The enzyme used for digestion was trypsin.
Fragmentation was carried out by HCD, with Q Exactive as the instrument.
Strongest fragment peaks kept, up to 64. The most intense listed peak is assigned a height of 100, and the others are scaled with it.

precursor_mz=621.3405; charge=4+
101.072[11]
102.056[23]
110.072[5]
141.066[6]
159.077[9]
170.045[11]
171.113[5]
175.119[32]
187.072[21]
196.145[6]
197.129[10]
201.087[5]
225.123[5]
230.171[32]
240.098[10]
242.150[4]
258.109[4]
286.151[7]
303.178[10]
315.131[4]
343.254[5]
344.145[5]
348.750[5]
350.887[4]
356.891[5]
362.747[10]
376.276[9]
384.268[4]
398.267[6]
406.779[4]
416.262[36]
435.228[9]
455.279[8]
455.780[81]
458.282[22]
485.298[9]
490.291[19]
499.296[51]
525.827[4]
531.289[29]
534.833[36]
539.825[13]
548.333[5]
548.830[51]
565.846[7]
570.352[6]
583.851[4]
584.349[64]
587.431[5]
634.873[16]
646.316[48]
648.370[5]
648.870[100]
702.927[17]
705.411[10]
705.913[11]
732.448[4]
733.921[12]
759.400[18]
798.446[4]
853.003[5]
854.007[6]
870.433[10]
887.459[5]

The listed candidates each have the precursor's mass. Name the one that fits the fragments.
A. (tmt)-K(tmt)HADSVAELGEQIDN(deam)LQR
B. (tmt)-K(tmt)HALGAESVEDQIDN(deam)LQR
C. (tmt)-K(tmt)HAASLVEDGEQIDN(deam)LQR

Candidate A: (tmt)-K(tmt)HADSVAELGEQIDN(deam)LQR.

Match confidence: very strong
Ion assignments:
101.072 → Imm-Q
102.056 → Imm-E
110.072 → Imm-H
159.077 → int. AD-CO
171.113 → int. VA
175.119 → y(1)
187.072 → int. AD
201.087 → int. AE
230.171 → whole tag
240.098 → int. EQ-H2O
242.150 → int. QI
258.109 → int. EQ
286.151 → y(2)-NH3
303.178 → y(2)
315.131 → int. GEQ
344.145 → int. IDN(deam)
362.747 → b(2)(2+)
398.267 → b(3)(2+)
416.262 → y(3)
435.228 → y(7)-H2O(2+)
455.780 → b(4)(2+)
490.291 → b(5)-H2O(2+)
499.296 → b(5)(2+)
531.289 → y(4)
539.825 → b(6)-H2O(2+)
548.830 → b(6)(2+)
584.349 → b(7)(2+)
587.431 → b(1)
646.316 → y(5)
648.870 → b(8)(2+)
705.411 → b(9)(2+)
705.913 → b(9)(2+) 13C
733.921 → b(10)(2+)
759.400 → y(6)
798.446 → b(11)(2+)
870.433 → y(7)-NH3
887.459 → y(7)